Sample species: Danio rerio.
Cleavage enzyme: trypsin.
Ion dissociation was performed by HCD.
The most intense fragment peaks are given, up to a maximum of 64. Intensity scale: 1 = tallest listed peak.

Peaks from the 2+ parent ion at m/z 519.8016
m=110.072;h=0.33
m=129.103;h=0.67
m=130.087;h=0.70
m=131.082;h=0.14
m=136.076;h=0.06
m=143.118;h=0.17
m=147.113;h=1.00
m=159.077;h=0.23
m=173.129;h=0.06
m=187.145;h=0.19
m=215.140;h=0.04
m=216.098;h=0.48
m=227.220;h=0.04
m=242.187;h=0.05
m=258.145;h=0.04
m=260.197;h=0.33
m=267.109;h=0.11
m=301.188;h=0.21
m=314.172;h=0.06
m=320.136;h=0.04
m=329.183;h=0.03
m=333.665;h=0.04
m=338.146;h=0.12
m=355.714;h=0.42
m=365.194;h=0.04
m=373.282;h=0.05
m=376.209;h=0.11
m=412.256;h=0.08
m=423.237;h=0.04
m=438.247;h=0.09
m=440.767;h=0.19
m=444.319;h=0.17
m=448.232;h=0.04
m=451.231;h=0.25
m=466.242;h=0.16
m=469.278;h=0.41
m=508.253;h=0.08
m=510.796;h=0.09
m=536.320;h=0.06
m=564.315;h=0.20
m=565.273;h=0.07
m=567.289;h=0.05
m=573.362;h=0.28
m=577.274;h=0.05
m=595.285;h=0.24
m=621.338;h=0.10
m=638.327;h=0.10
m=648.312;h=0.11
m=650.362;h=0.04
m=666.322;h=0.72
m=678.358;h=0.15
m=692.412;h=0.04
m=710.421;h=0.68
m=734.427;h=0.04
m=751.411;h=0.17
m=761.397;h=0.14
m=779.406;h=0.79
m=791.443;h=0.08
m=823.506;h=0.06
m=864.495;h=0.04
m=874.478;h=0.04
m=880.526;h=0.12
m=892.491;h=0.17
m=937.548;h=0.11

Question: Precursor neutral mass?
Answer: 1037.589 Da, found by subtracting 1.00728 from the m/z and multiplying the difference by 2.

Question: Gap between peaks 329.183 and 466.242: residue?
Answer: The residue mass of histidine (H) is 137.059, which matches the gap of 137.059.

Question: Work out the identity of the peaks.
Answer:
147.113,y1 +K
260.197,y2 +L
373.282,y3 +L
444.319,y4 +A
573.362,y5 +E
710.421,y6 +H
355.714,y6++
823.506,y7 +I
412.256,y7++
880.526,y8 +G
440.767,y8++
937.548,y9 +G
469.278,y9++
159.077,b2 +TG
216.098,b3 +G
329.183,b4 +I
466.242,b5 +H
595.285,b6 +E
666.322,b7 +A
333.665,b7++
779.406,b8 +L
892.491,b9 +L
129.103,y1-H2O
130.087,y1-NH3
242.187,y2-H2O
692.412,y6-H2O
448.232,b5-H2O
577.274,b6-H2O
648.312,b7-H2O
761.397,b8-H2O
874.478,b9-H2O
131.082,a2
301.188,a4
438.247,a5
567.289,a6
638.327,a7
751.411,a8
864.495,a9
510.796,parent-H2O++
267.109,int(HE)
314.172,int(EAL)
320.136,int(HEA-H2O)
338.146,int(HEA)
365.194,int(GGIH)
451.231,int(IHEA)
110.072,Imm-H

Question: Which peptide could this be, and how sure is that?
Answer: TGGIHEALLK (99%)